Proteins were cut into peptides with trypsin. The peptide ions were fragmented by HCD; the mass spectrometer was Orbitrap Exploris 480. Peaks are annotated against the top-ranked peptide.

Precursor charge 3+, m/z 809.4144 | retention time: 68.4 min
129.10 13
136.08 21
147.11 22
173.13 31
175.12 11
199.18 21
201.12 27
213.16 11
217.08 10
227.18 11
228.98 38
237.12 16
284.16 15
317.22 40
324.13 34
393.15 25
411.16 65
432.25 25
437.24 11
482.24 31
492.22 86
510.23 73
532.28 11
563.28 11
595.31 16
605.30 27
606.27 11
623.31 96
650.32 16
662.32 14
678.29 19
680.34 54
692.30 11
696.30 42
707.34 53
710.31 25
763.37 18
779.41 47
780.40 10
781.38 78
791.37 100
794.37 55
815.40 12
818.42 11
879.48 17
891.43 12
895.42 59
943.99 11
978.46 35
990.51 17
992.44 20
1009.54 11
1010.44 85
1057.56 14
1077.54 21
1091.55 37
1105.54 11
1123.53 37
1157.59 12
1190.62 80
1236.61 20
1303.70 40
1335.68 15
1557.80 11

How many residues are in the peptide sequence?
The peptide has 23 residues.

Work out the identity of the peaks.
y1 +K = 147.11, y3 +GL = 317.22, y4 +D = 432.25, y5 +M = 563.28, y6 +S = 650.32, y7 +G = 707.34, y8 +S = 794.37, y9 +T = 895.42, y10 +D = 1010.44, y11 +L = 1123.53, y12 +L = 1236.61, y13 +V = 1335.68, b2 +IS = 201.12, b8 = 815.40, b9 +Y = 978.46, b10 +I = 1091.55, b11 +V = 1190.62, b12 +L = 1303.70, y1-H2O = 129.10, y10-H2O = 992.44, b3-H2O = 284.16, a2 = 173.13, imm. Y = 136.08

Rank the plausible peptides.
1) ISTATGFHYIVLLDTSGSMDGLK | 99%